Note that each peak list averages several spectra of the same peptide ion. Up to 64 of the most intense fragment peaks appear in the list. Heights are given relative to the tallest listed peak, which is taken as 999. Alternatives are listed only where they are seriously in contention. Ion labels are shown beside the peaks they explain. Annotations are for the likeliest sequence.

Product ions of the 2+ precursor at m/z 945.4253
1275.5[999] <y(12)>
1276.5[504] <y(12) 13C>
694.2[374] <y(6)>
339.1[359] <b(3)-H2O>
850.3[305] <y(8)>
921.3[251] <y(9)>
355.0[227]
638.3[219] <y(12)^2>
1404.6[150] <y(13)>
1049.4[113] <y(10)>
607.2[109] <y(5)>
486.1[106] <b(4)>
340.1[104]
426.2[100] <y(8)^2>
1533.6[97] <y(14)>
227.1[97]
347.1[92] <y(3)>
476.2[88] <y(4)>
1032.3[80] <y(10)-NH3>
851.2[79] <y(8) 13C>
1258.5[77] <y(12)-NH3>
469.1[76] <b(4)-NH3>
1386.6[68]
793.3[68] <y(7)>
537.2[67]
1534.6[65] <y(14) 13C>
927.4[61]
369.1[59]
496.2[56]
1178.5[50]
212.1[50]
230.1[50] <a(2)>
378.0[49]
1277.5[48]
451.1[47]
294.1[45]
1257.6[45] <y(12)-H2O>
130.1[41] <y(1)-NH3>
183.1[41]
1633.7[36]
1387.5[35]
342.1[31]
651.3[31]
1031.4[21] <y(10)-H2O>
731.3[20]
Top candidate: EQVEEPEQAGVSMEEAK - almost certain, 99%
Mods: none | Elemental formula: C77H124N20O33S | Backbone bonds with an ion: 11 of 16 | Order not fixed by the main ion series: E1-V3, P6-E7, E15-K17

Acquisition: Organism: Zea mays. The peptide ions were fragmented by HCD. Fragments were measured at unit resolution, so match them within 0.5 m/z.